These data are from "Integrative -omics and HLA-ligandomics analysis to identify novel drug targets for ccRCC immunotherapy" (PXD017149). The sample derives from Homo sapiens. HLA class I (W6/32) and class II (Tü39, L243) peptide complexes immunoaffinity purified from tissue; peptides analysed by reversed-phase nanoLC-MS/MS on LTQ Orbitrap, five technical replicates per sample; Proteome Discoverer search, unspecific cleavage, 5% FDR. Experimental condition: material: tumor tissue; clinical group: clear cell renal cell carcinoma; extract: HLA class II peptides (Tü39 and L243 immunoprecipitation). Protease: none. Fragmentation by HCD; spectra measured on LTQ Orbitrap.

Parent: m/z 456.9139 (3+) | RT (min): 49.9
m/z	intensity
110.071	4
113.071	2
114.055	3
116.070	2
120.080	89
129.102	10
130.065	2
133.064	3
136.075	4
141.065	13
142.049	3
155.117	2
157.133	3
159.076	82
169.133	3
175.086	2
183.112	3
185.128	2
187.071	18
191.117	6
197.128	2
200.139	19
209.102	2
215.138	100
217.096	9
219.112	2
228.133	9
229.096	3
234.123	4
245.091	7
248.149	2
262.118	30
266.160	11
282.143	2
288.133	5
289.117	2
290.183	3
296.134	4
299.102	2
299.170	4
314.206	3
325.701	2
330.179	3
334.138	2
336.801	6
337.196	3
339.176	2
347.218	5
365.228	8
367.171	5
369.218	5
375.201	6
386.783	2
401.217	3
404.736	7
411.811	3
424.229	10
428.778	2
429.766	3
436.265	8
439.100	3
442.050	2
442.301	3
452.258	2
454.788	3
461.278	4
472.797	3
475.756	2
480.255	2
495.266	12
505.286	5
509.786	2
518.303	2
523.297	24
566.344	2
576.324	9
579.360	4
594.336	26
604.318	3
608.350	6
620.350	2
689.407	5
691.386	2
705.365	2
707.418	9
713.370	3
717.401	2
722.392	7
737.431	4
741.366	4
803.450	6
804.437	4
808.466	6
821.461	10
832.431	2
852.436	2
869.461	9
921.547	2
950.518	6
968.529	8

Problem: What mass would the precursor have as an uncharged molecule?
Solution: With 1.00728 as the proton mass, (m/z − 1.00728) × 3 = 1367.720 Da.

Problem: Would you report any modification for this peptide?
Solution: Negative.

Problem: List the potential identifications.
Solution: DAFNLASAHKVPV
How sure: 99%

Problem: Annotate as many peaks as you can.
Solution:
- y2, 215.138
- F immonium, 120.080
- a2, 159.076
- int. FN, 262.118
- int. NL-CO, 200.139
- b2, 187.071
- int. HK, 266.160
- int. SAHK, 424.229
- int. NL, 228.133
- int. HKV, 365.228
- int. AHKV, 436.265
- y8^2+, 404.736
- y8, 808.466
- int. AF-CO, 191.117
- int. FNL, 375.201
- y7^2+, 369.218
- int. ASAH, 367.171
- H immonium, 110.071
- int. NLA, 299.170
- int. SAH, 296.134
- y9^2+, 461.278
- int. FN-CO, 234.123
- y5, 579.360
- y7, 737.431
- int. AHK, 337.196
- y4, 442.301
- y5^2+, 290.183
- y3, 314.206
- int. LA-CO, 157.133
- int. AH, 209.102
- int. LA, 185.128
- y10-NH3^2+, 509.786
- y6^2+, 325.701
- y10^2+, 518.303
- b3, 334.138
- int. AF, 219.112
- y9, 921.547
- y2-H2O, 197.128

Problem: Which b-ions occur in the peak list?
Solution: b2 and b3.

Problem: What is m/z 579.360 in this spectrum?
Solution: The ion y5 gives the peak at m/z 579.360; it corresponds to the last 5 residues (HKVPV), charge 1+.

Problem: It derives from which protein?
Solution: Aminopeptidase N (ANPEP, P15144), residues 664 to 676.